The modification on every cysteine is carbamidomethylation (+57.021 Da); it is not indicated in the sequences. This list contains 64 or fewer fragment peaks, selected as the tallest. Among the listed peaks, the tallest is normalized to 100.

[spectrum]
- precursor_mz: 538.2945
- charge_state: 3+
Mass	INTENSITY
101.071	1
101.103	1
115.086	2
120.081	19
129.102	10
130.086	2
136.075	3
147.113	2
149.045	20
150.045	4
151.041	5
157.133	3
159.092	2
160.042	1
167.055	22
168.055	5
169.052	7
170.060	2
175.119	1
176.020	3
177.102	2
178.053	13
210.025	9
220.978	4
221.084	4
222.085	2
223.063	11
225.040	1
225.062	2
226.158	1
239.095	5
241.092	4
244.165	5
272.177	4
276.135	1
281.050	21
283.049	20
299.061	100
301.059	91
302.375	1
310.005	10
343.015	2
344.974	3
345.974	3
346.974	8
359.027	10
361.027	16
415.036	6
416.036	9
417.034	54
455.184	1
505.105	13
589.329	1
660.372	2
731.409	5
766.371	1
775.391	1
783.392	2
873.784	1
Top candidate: VKPNAGDTVAAIMTPK
Probability: 0.90
Modified residues: none
Calculated monoisotopic mass: 1611.8654 Da
Error: -2.3 ppm
Backbone bonds with an ion: 6 of 15
Precursor neutral mass: 1611.862 Da
Residues whose order the peaks leave open: V1-T8, I12-T14
Annotation:
| m/z | ion |
|---|---|
| 147.113 | y1 |
| 244.165 | y2 |
| 589.329 | y5 |
| 660.372 | y6 |
| 731.409 | y7 |
| 783.392 | b8 |
| 129.102 | y1-H2O |
| 130.086 | y1-NH3 |
| 766.371 | b8-NH3 |

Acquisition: Digest: trypsin. The instrument in this experiment was Orbitrap Fusion. Where isotope peaks gave a fragment's charge, it was converted to its singly charged m/z.